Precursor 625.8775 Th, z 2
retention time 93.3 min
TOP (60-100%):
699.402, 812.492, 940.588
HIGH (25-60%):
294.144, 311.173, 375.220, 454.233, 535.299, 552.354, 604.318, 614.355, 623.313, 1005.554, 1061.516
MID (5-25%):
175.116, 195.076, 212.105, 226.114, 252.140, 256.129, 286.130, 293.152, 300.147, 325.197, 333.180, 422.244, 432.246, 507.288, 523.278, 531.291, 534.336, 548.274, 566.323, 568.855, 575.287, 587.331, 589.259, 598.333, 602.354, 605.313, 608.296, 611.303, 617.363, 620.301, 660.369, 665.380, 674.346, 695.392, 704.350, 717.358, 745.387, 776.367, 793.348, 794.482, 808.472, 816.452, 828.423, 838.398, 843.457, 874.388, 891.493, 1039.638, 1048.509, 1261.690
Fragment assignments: 375.22 y3+ +EVK | 602.35 y6+ +AGV | 699.40 y7+ +P | 812.49 y8+ +L | 940.59 y9+ +K | 1039.64 y10+ +V | 568.86 y11++ +P | 212.11 b2+ +NP | 311.17 b3+ +V | 552.35 b5+ +KL | 1005.55 b10+ | 794.48 y8-H2O+ | 195.08 b2-NH3+ | 294.14 b3-NH3+ | 422.24 b4-NH3+ | 534.34 b5-H2O+ | 617.36 parent-NH3++ | 454.23 internal-PAGVE
Peptide candidates:
1. NPVKLPAGVEVK, probability 99%
Modifications: none | Monoisotopic mass: 1249.7394 Da | Cleavages seen: 8 of 11 | Order not shown by the fragments: A7-V9, V11-K12

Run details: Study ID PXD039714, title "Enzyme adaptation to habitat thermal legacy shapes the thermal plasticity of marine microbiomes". Recorded for this sample: organism: marine sediment microbial community; material: marine sediment proteome. Digestion: trypsin. MS/MS acquired on TripleTOF 5600.